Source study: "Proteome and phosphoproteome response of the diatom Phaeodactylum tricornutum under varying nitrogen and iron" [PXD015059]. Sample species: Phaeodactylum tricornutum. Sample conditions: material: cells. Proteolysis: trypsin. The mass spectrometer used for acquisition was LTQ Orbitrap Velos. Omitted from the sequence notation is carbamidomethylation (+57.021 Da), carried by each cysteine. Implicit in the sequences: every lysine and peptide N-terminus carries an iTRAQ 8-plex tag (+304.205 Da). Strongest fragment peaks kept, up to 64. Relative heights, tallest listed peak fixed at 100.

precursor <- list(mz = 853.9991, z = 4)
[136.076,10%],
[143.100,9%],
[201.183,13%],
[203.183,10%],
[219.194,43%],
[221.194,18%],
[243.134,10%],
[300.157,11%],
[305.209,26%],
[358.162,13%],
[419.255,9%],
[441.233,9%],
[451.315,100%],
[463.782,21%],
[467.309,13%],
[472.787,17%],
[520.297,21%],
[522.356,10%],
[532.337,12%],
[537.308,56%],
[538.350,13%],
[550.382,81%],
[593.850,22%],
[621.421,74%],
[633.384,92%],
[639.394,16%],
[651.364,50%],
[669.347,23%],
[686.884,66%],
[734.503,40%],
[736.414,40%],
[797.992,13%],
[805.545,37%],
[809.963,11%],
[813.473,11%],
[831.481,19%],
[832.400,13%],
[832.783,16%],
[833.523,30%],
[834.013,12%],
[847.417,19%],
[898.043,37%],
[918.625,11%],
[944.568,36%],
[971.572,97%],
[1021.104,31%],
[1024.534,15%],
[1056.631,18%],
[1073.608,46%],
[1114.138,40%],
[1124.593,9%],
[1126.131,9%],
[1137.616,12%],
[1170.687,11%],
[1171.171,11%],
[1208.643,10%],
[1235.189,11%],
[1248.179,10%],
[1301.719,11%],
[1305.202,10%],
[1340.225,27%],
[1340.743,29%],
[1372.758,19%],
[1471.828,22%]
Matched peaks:
243.13: internal-LE
305.21: cleaved tag
358.16: internal-ELD
441.23: internal-PTLE
451.32: y1
520.30: b2
532.34: y9+++
550.38: y2
621.42: y3
633.38: b3
669.35: internal-PTLELD
734.50: y4
797.99: y9++
805.55: y5
813.47: b5-H2O
831.48: b5
833.52: y10++
898.04: y11++
918.63: y6
944.57: b6
971.57: y12++
1021.10: y13++
1056.63: y14++
1073.61: b7
1114.14: y15++
1126.13: b15++
1170.69: y16++
1235.19: y17++
1248.18: b17++
1301.72: b9
1340.23: b19++
1372.76: b10
1471.83: b11
Rank 1: SQLPTLELDAVFEAKEDLALAVK
Chance of being right: 99%
Modifications: only the fixed ones | Elemental formula: C134[13C]21H258N35[15N]3O46 | Monoisotopic mass: 3411.9633 Da | Precursor mass error: +1.2 ppm | Intensity explained: 63% | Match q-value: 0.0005 | Taxon: Phaeodactylum tricornutum | Measured neutral mass: 3411.967 Da | Stretches of unproven order: S1-Q2, P4-T5, E16-D17